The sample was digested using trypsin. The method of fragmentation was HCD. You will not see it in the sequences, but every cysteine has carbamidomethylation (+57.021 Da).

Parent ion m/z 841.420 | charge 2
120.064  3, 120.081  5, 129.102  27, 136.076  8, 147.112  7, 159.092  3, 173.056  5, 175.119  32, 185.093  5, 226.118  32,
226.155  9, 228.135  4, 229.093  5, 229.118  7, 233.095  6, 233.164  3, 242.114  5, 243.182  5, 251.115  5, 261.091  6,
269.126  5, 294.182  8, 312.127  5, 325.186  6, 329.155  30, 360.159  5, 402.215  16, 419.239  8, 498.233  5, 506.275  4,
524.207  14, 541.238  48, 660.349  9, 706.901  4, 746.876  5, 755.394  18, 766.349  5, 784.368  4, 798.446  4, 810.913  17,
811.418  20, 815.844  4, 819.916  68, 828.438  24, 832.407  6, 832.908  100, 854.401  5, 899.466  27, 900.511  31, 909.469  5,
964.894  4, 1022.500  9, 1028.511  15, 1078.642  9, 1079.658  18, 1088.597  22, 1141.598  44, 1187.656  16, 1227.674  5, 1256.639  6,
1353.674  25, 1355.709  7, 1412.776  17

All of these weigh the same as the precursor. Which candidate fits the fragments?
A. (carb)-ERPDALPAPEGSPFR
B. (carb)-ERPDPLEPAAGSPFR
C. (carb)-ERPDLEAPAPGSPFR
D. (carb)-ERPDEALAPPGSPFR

C
Matches (b and y ions) = 10 for A, 10 for B, 16 for C and 14 for D.

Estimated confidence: confident, 99%
Ion assignments: 120.081 [imm. F], 173.056 [b1], 175.119 [y1], 185.093 [int SP], 226.118 [int APG], 229.118 [int DL], 242.114 [int PGS], 312.127 [b2-NH3], 329.155 [b2], 402.215 [y3-NH3], 419.239 [y3], 506.275 [y4], 524.207 [b4-NH3], 541.238 [b4], 660.349 [y6], 746.876 [y14-NH3²⁺], 755.394 [y14²⁺], 766.349 [b6-NH3], 811.418 [y8-NH3], 828.438 [y8], 832.407 [precursor-H2O²⁺], 832.908 [precursor-NH3²⁺], 854.401 [b7], 899.466 [y9], 1022.500 [b9], 1028.511 [y10], 1141.598 [y11], 1256.639 [y12], 1353.674 [y13]